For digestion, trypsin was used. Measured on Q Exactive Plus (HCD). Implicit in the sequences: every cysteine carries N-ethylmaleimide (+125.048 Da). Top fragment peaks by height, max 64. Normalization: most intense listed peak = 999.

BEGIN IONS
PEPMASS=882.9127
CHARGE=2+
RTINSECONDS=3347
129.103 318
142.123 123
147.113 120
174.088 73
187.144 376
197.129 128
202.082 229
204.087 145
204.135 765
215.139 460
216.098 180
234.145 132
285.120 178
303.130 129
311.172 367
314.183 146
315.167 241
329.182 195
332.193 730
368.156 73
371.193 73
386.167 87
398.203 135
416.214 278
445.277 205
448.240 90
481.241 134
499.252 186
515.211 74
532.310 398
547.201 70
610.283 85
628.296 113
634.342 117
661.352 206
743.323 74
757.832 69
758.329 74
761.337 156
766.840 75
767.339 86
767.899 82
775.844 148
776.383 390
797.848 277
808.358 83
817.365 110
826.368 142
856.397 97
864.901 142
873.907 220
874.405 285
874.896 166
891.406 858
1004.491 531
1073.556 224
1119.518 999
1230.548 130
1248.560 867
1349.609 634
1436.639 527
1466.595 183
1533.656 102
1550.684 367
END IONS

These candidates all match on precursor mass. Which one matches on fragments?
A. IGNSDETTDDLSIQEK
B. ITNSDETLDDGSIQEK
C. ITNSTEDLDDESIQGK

The peptide is ITNSTEDLDDESIQGK (C).

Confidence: confident
Interpreted peaks:
* 1119.518 = y10
* 1248.560 = y11
* 891.406 = y8
* 204.135 = y2
* 332.193 = y3
* 1349.609 = y12
* 1004.491 = y9
* 1436.639 = y13
* 215.139 = b2
* 532.310 = y5
* 776.383 = y7
* 187.144 = a2
* 1550.684 = y14
* 311.172 = b3-18
* 129.103 = y1-18
* 874.405 = precursor-18^2 13C
* 416.214 = b4
* 315.167 = y3-17
* 202.082 = internal NS
* 873.907 = precursor-18^2
* 661.352 = y6
* 445.277 = y4
* 329.182 = b3
* 499.252 = b5-18
* 216.098 = internal TN
* 285.120 = internal TNS-18
* 761.337 = b7
* 775.844 = y14^2
* 314.183 = y3-18
* 826.368 = y15^2
* 398.203 = b4-18
* 1230.548 = y11-18
* 303.130 = internal TNS
* 197.129 = b2-18
* 147.113 = y1
* 628.296 = b6-18
* 817.365 = y15-18^2
* 1533.656 = y14-17
* 767.339 = y14-17^2
* 766.840 = y14-18^2
* 743.323 = b7-18
* 174.088 = internal NS-28